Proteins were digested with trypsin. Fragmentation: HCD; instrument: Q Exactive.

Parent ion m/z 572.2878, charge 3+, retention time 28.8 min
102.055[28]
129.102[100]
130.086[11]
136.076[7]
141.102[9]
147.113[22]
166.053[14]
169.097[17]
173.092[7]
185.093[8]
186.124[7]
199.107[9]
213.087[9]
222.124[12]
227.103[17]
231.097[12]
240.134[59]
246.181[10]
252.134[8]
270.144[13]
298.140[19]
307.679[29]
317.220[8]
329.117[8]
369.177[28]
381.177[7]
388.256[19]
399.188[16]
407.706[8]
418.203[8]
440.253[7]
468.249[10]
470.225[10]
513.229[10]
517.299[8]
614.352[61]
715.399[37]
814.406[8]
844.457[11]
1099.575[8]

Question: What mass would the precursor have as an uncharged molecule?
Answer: 1713.842 Da, the result of (m/z minus 1.00728) times 3.

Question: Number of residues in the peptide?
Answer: Length: 16 residues.

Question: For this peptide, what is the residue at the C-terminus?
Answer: K (lysine).

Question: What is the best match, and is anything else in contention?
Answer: EKPATENTETPEAAVK
Certainty: very strong, 99%

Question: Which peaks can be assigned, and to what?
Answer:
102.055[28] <a1>
129.102[100] <y1-H2O>
130.086[11] <y1-NH3>
136.076[7] <?>
141.102[9] <?>
147.113[22] <y1>
166.053[14] <?>
169.097[17] <b3-H2O^2>
173.092[7] <int(AT)>
185.093[8] <?>
186.124[7] <?>
199.107[9] <int(TP)>
213.087[9] <int(TE-H2O)>
222.124[12] <?>
227.103[17] <int(PE)>
231.097[12] <int(TE)>
240.134[59] <b2-H2O>
246.181[10] <y2>
252.134[8] <int(PAT-H2O)>
270.144[13] <int(PAT)>
298.140[19] <int(PEA)>
307.679[29] <y6^2>
317.220[8] <y3>
329.117[8] <?>
369.177[28] <int(PEAA)>
381.177[7] <?>
388.256[19] <y4>
399.188[16] <int(PATE)>
407.706[8] <?>
418.203[8] <?>
440.253[7] <?>
468.249[10] <int(PEAAV)>
470.225[10] <?>
513.229[10] <int(PATEN)>
517.299[8] <y5>
614.352[61] <y6>
715.399[37] <y7>
814.406[8] <?>
844.457[11] <?>
1099.575[8] <?>

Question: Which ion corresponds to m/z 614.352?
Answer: For m/z 614.352, the assignment is y6: the last 6 residues (PEAAVK), charge 1+.